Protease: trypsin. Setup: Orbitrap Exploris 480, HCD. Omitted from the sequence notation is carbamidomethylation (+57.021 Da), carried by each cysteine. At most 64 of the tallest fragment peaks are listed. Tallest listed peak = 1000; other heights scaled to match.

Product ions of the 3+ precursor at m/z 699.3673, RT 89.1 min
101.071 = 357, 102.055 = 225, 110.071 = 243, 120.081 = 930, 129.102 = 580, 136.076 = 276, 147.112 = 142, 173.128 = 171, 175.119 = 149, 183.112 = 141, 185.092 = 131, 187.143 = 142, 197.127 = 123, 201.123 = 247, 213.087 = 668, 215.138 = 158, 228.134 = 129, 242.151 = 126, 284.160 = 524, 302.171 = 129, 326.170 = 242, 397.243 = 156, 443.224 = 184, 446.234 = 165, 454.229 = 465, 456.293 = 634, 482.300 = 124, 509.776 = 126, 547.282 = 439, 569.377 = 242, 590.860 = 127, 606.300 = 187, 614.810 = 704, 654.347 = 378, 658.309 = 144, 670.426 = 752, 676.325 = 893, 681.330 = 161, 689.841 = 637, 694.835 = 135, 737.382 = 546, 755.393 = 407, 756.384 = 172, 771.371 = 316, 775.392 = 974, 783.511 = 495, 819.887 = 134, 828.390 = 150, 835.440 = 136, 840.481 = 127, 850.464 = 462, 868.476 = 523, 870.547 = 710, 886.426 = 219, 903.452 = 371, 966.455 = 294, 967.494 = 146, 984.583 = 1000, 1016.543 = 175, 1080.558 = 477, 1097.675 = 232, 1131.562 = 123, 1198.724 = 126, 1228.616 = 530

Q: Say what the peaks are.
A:
147.112,y1 +K
446.234,y4 +NQG
547.282,y5 +T
676.325,y6 +E
775.392,y7 +V
903.452,y8 +Q
1016.543,y9 +L
1131.562,y10 +D
1228.616,y11 +P
614.810,y11++
482.300,b5
654.347,b7 +GD
755.393,b8 +T
868.476,b9 +I
1080.558,b11 +PD
129.102,y1-H2O
658.309,y6-H2O
886.426,y8-NH3
443.224,y8-H2O++
606.300,y11-NH3++
737.382,b8-H2O
850.464,b9-H2O
840.481,a9
326.170,internal IPD
454.229,internal PDLQ
101.071,Q immonium
102.055,E immonium

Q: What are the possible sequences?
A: {"PGLTIGDTIPDLQVETNQGK": "85%", "PGITIGDTIPDLQVETNQGK": "15%"}
Leucine and isoleucine cannot be told apart here.
Another precursor seems to contribute: ISTLNSLTLPALR, 2+, precursor 699.92. Ions: y1 175.119, b2 201.123, b3 302.171, y4 456.293, y5 569.377, y6 670.426, y7 783.511, y9 984.583